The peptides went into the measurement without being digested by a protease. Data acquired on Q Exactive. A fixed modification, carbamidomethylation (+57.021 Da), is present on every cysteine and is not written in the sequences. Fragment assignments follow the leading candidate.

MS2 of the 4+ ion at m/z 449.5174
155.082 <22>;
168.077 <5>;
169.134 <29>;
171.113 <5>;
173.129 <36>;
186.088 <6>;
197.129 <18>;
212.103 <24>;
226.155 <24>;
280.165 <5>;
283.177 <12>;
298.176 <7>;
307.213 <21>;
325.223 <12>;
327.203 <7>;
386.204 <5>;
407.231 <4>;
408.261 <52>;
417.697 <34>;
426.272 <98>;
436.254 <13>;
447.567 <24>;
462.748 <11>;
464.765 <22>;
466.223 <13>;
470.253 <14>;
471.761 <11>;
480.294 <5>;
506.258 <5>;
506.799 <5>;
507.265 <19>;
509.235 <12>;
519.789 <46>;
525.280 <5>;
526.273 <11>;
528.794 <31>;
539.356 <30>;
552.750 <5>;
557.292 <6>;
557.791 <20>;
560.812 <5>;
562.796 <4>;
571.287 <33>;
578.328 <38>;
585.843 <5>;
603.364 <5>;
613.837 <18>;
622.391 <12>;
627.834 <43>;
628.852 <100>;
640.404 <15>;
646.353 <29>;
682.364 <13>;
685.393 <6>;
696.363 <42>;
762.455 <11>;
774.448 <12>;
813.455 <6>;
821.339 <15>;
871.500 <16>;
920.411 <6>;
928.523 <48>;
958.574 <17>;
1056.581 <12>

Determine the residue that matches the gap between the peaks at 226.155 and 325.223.
Difference 99.068, in line with valine (V) (residue mass 99.068).

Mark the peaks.
280.165 = y5++; 646.353 = y6; 774.448 = y7; 871.500 = y8; 436.254 = y8++; 928.523 = y9; 464.765 = y9++; 1056.581 = y10; 528.794 = y10++; 578.328 = y11++; 628.852 = y12++; 685.393 = y13++; 226.155 = b2; 325.223 = b3; 426.272 = b4; 539.356 = b5; 640.404 = b6; 298.176 = y3-H2O; 519.789 = y10-H2O++; 307.213 = b3-H2O; 408.261 = b4-H2O; 622.391 = b6-H2O; 155.082 = internal-GP; 169.134 = internal-PV-CO; 186.088 = internal-QG; 197.129 = internal-PV; 283.177 = internal-GPK; 386.204 = internal-TVQG

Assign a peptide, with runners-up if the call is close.
  KPVTITVQGPKSSRSLP: 0.99

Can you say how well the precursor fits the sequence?
From the calculated m/z, 449.5164, an error of +2.3 ppm follows.

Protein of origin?
Low affinity immunoglobulin gamma Fc region receptor II (Fcgr2, P08101, Mus musculus), residues 194 to 210; the same sequence is also encoded elsewhere (other genes: 1).

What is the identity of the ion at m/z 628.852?
The ion y12++ accounts for m/z 628.852: the last 12 residues (TVQGPKSSRSLP), charge 2+.

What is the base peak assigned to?
The signal at m/z 628.852 corresponds to y12++, namely the last 12 residues (TVQGPKSSRSLP), charge 2+.